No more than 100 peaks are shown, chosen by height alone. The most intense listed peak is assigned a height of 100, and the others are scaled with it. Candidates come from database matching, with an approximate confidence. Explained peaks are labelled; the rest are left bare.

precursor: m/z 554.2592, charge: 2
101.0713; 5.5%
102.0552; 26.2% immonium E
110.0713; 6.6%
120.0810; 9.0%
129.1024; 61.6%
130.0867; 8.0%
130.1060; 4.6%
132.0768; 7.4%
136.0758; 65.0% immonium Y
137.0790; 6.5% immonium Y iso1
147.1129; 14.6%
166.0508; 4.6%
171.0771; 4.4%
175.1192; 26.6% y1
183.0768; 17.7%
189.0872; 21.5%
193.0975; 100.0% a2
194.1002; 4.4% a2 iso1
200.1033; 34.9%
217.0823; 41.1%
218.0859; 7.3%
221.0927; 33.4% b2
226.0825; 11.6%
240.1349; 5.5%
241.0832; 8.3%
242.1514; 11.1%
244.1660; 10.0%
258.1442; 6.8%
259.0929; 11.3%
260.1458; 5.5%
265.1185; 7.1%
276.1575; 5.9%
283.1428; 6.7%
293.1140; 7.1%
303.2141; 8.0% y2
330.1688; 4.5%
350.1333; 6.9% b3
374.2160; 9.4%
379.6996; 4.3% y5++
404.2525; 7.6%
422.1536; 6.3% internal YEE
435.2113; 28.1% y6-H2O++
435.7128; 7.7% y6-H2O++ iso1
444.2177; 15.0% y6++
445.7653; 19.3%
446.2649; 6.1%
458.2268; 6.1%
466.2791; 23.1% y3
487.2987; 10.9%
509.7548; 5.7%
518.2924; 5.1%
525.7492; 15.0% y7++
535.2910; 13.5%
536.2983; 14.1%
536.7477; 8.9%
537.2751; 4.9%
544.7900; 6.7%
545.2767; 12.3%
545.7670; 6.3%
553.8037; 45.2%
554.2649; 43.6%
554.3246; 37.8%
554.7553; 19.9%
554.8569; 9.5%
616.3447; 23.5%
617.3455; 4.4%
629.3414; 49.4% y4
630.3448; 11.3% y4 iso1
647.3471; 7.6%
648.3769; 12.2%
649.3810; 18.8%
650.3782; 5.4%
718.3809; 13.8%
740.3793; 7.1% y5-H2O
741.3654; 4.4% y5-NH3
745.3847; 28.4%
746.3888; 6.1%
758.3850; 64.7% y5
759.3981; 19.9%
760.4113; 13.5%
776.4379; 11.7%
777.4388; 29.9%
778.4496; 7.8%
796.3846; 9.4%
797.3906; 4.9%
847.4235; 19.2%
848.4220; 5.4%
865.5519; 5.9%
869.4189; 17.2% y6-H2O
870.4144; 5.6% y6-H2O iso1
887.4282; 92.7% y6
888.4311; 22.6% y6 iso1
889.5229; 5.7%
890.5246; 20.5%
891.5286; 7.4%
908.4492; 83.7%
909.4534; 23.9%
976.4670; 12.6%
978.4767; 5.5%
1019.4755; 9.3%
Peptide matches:
* GYEEYYKR [confident, 99%]
Monoisotopic mass: 1106.5033 Da
Precursor error: +0.5 ppm
Matched intensity: 38%
Cleavages seen: 7 of 7
Source protein: H(2)/formate:CoB-CoM heterodisulfide,ferredoxin reductase subunit A (hdrA, Q6LWL2)
Position in protein: 436-443

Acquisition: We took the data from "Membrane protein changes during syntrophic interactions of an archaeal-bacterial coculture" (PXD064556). Species in the dataset: Nitratidesulfovibrio vulgaris str. Hildenborough and Methanococcus maripaludis S2. enzyme=trypsin. Mass spectrometer Orbitrap Exploris 480, fragmentation HCD.